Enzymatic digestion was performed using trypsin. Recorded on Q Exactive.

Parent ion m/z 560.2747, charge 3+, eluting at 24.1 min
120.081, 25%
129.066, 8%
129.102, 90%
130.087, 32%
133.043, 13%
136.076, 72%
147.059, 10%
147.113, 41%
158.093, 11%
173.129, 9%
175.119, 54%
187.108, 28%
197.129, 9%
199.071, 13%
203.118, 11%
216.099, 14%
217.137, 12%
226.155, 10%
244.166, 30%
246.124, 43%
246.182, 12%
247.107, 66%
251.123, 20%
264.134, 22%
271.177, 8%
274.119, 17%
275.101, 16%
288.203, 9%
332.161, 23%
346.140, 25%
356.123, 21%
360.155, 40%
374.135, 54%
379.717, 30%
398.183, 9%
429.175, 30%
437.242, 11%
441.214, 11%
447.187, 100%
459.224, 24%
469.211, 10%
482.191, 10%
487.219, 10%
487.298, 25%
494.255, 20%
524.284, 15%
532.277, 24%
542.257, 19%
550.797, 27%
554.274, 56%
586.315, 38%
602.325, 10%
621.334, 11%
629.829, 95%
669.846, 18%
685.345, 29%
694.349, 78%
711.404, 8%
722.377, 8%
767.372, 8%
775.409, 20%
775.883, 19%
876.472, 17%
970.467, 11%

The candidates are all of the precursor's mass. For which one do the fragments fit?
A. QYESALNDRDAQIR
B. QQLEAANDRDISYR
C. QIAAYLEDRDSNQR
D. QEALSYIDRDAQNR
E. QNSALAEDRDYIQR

QYESALNDRDAQIR, candidate A. Per candidate, the matched b and y ions number 11 for A, 2 for B, 2 for C, 3 for D and 3 for E.

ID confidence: 99%
Fragment annotation: 175.119: y1, 288.203: y2, 487.298: y4, 602.325: y5, 379.717: y6^2, 494.255: y8^2, 550.797: y9^2, 586.315: y10^2, 629.829: y11^2, 694.349: y12^2, 775.883: y13^2, 158.093: y1-NH3, 271.177: y2-NH3, 970.467: y8-NH3, 685.345: y12-H2O^2, 767.372: y13-NH3^2, 274.119: b2-H2O, 275.101: b2-NH3, 264.134: a2, 554.274: precursor-H2O^3, 136.076: imm Y